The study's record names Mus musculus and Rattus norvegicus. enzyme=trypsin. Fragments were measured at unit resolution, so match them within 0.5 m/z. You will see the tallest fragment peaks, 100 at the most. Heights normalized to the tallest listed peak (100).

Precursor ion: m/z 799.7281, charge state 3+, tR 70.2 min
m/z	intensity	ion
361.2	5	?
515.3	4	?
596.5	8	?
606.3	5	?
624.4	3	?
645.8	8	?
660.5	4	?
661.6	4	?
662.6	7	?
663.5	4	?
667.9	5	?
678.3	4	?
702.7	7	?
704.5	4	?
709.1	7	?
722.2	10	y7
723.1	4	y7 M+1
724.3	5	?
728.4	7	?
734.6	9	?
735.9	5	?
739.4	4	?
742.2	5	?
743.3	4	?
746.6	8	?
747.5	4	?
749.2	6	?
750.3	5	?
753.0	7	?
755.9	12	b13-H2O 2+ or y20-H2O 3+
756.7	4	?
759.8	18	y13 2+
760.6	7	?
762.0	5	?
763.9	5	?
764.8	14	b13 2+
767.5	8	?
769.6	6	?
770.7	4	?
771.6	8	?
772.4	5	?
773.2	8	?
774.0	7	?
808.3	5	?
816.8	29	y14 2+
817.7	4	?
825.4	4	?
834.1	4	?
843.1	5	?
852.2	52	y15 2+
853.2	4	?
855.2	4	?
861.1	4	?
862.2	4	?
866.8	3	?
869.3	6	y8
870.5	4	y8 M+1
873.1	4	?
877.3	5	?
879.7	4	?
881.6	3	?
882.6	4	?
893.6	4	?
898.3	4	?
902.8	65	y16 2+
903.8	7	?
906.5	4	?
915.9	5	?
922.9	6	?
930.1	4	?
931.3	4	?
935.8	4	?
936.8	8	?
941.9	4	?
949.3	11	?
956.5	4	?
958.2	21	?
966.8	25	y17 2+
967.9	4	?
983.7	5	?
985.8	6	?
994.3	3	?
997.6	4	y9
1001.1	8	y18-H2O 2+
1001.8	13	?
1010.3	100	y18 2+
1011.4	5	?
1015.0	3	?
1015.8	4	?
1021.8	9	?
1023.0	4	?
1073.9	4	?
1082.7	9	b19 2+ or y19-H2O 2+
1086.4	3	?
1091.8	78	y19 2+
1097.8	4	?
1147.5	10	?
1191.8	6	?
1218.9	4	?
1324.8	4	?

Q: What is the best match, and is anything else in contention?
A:
1. NTYSQTALDIVH[Carbamidomethyl]QFTTSQASK | 0.90

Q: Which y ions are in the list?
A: y7, y8, y9, y13, y14, y15, y16, y17, y18 and y19.

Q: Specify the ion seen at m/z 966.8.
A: m/z: 966.8 | Ion: y17 2+ | Description: the last 17 residues (QTALDIVHQFTTSQASK), charge 2+

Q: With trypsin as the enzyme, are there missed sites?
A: There are none.

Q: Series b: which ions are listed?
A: b13.